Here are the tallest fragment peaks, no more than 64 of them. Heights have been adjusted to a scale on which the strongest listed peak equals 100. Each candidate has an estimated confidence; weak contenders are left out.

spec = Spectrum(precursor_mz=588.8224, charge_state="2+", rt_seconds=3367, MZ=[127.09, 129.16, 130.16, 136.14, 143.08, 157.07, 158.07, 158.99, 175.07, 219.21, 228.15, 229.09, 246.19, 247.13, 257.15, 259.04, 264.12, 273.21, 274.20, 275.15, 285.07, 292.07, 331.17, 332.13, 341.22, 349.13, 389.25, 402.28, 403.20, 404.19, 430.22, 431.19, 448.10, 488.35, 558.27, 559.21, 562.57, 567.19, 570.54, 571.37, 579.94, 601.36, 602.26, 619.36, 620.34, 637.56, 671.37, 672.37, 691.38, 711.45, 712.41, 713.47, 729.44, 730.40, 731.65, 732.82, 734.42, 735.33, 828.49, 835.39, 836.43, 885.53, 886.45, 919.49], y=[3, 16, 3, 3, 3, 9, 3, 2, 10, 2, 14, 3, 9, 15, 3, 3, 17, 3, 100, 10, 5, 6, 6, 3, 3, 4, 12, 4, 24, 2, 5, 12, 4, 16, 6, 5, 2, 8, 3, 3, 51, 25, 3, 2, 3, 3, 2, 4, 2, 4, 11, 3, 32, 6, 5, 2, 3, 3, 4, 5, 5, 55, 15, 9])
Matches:
1. QYGVQIVDVR (99%)
Formula: C52H85N15O16; Calculated monoisotopic mass: 1175.6299 Da; Mass error: +0.3 ppm; Share of listed intensity explained: 66%; Backbone bonds with an ion: 8 of 9; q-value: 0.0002
Peak annotations: y(2) at 274.20, y(8) at 885.53, p-H2O 2+ at 579.94, y(6) at 729.44, y(5) at 601.36, a(2) at 264.12, y(4) at 488.35, b(4)-NH3 at 431.19, y(3) at 389.25, y(6)-NH3 at 712.41, y(1) at 175.07, y(1)-H2O at 157.07, y(6) 13C at 730.40, b(2) at 292.07, b(3)-H2O at 331.17, b(5)-H2O at 558.27, b(4)-H2O at 430.22, y(7) at 828.49, y(6)-H2O at 711.45, b(3) at 349.13, b(6)-NH3 at 672.37, y(5) 13C at 602.26, imm(Y) at 136.14, y(6)-NH3 13C at 713.47, y(2)-NH3 at 257.15, b(6)-H2O at 671.37

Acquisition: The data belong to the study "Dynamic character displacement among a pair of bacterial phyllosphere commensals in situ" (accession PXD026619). The study covers Rhizobium sp. Leaf68 and Sphingomonas sp. Leaf257. Protease for the digest: trypsin. Tandem mass spectra were obtained on Orbitrap Fusion by means of HCD fragmentation. The fragment scans are low resolution (about ±0.5 m/z).